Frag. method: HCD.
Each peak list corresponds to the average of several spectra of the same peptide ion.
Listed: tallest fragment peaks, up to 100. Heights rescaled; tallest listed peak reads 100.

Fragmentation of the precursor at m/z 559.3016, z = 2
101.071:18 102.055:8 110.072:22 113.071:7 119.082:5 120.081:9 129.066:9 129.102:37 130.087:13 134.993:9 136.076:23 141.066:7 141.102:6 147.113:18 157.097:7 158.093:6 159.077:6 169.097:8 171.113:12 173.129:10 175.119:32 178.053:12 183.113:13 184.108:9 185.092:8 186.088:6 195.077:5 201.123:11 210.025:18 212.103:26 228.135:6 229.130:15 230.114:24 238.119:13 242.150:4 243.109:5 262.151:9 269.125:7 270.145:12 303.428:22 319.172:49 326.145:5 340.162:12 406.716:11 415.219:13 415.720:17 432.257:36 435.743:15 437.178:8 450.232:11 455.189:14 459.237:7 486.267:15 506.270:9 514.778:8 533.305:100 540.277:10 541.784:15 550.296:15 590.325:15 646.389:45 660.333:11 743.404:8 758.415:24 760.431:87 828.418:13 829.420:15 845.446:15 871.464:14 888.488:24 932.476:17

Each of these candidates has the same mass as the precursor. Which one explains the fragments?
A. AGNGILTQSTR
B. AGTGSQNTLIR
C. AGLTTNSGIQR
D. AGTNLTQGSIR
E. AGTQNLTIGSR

Best fit: E
Matched fragment ions of the b and y series: 3 for A, 4 for B, 3 for C, 5 for D and 10 for E.

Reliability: confident
Peak labels:
101.071 a2
129.066 b2
141.066 int(GT-H2O)
158.093 y1-NH3
159.077 int(GT)
171.113 int(IG)
175.119 y1
212.103 b3-H2O
228.135 int(NL)
230.114 b3
243.109 int(QN)
262.151 y2
319.172 y3
340.162 b4-H2O
432.257 y4
435.743 y8-H2O²⁺
455.189 b5-NH3
486.267 y9-H2O²⁺
514.778 y10-H2O²⁺
533.305 y5
550.296 precursor-H2O²⁺
646.389 y6
743.404 y7-NH3
760.431 y7
871.464 y8-NH3
888.488 y8